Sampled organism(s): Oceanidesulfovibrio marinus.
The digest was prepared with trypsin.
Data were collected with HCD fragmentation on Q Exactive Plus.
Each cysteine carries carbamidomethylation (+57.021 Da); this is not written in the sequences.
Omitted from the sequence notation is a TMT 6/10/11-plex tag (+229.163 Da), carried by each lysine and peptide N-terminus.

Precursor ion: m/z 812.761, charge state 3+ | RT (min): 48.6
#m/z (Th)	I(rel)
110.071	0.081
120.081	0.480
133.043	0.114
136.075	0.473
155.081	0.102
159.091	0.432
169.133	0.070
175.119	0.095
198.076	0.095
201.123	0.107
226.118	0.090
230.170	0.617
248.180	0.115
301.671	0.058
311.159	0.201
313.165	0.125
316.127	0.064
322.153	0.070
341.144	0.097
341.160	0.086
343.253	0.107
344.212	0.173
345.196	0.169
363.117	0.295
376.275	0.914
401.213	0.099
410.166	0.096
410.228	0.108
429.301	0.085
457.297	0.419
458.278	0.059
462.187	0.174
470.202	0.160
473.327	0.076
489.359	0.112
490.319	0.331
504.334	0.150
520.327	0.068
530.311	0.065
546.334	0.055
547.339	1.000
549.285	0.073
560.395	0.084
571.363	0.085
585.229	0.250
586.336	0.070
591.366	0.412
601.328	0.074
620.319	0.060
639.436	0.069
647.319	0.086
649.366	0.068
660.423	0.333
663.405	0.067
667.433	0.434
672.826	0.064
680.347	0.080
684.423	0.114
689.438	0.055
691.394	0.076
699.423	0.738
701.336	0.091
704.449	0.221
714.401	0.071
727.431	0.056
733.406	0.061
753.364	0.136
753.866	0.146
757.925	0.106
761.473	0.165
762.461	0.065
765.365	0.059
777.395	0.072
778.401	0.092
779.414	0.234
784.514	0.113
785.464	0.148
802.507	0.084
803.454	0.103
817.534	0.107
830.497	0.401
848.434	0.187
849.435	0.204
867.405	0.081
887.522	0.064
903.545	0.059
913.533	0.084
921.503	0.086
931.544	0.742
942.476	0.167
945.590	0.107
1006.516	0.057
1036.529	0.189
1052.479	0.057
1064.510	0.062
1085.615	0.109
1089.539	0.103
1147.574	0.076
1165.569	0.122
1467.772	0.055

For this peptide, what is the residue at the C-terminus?
Lysine (K)

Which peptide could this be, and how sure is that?
1) NLPIYTPGWEDCTLGNK (prob. 99%)

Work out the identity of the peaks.
376.275  y1
490.319  y2
547.339  y3
660.423  y4
761.473  y5
921.503  y6
1036.529  y7
1165.569  y8
753.364  y11++
344.212  b1
457.297  b2
667.433  b4
830.497  b5
931.544  b6
1085.615  b8
530.311  y3-NH3
913.533  b6-H2O
429.301  a2
639.436  a4
903.545  a6
155.081  internal-PG
316.127  internal-WE
341.160  internal-PGW
470.202  internal-PGWE
585.229  internal-PGWED
133.043  imm C(cam)
136.075  imm Y
159.091  imm W
230.170  tag ion
753.866  y11++ isotope

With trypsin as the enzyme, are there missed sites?
No, none.

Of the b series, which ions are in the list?
b1, b2, b4, b5, b6 and b8.

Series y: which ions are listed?
y1, y2, y3, y4, y5, y6, y7, y8 and y11.

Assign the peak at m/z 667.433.
Peak m/z 667.433 -> b4: the first 4 residues (NLPI), charge 1+.